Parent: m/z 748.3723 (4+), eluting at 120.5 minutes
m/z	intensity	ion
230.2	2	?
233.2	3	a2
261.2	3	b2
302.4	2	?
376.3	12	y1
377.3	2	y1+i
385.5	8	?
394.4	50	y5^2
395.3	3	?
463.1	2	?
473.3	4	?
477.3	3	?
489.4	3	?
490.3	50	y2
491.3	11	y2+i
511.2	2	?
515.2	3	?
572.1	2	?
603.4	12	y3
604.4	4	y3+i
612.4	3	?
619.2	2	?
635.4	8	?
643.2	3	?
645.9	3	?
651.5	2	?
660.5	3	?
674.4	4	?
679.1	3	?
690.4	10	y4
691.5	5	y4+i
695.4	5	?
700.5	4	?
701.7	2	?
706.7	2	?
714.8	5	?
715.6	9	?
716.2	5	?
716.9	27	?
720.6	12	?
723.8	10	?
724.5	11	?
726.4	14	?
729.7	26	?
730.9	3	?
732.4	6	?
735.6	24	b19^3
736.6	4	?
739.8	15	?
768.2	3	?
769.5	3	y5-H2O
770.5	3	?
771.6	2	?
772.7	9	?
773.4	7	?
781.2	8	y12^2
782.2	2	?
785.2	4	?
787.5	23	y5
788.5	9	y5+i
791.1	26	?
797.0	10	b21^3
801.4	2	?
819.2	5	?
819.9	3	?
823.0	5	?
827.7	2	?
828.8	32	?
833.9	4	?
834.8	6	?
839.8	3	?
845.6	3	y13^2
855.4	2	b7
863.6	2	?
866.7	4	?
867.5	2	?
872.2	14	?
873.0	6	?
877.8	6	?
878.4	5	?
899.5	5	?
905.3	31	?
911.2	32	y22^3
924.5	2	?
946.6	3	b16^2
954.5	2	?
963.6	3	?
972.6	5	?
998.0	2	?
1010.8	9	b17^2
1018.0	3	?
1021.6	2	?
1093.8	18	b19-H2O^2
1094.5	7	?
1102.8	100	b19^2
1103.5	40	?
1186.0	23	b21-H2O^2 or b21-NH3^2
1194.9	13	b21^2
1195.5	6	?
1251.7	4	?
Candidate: FIVDGWHEMDAENPLHQPSPSLNK(tmt)
Confidence in the match: 99%
Competing matches: none
PTMs: a TMT 6/10/11-plex tag on K24
Chemical formula: C131[13C]4H201N34[15N]O40S
Theoretical neutral mass: 2989.4595 Da
Precursor mass error: +0.2 ppm
Explained intensity: 47%
Bonds covered: 11 of 23
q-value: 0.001
Protein match: Hydroxyacyl-coenzyme A dehydrogenase, mitochondrial (HADH, Q16836)
Location: 272-295
Organism: Homo sapiens
Observed mass: 2989.460 Da

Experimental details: The sample material stems from Homo sapiens. Experimental condition: run type: fraction series; strain: Jurkat; material: cells; health: T-cell acute lymphoblastic leukemia cell line; time: 4 hours; tmt channels: vehicle (DMSO) x3, ALV1 1 µM, ALV2 1 µM; fraction: 6. Digested with trypsin. Recorded with CID fragmentation (instrument: Orbitrap Fusion Lumos). MS2 resolution: low (0.5 m/z tolerance).